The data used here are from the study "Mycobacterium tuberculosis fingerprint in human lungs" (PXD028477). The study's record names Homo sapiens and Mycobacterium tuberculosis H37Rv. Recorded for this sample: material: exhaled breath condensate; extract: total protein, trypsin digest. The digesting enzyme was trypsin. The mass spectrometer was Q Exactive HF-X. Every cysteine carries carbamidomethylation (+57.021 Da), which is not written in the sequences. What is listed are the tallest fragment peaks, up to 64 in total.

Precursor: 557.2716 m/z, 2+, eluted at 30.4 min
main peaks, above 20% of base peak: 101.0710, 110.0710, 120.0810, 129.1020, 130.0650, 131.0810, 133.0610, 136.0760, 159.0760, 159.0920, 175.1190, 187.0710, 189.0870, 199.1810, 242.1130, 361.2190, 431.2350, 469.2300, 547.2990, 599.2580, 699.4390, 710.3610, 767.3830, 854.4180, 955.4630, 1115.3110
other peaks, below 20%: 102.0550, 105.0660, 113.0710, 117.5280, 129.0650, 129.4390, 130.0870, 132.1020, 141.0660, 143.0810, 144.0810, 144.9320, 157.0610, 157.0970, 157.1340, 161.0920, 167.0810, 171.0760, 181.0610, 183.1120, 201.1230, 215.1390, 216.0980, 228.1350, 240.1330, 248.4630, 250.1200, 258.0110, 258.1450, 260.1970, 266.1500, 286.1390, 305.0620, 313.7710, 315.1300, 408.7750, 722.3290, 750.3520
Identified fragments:
| m/z | ion |
|---|---|
| 175.1190 | y1 +R |
| 361.2190 | y3 +SV |
| 547.2990 | y4 +W |
| 710.3610 | y5 +Y |
| 767.3830 | y6 +G |
| 854.4180 | y7 +S |
| 955.4630 | y8 +T |
| 159.0760 | b2 +GT |
| 750.3520 | y6-NH3 |
| 469.2300 | y8-H2O^2 |
| 141.0660 | b2-H2O |
| 242.1130 | b3-H2O |
| 131.0810 | a2 |
| 161.0920 | int. TS-CO |
| 171.0760 | int. TS-H2O |
| 189.0870 | int. TS |
| 136.0760 | Imm-Y |
| 159.0920 | Imm-W |
Assignment: GTTSGYWSVR
Match probability: 99%
Mods: none; Monoisotopic mass: 1112.5251 Da; Mass error: +3.2 ppm; Intensity explained: 43%; Backbone bonds with an ion: 7 of 9; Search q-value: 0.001; Protein's organism: Mycobacterium tuberculosis; Precursor neutral mass: 1112.529 Da; Stretches of unproven order: G1-T2, S8-V9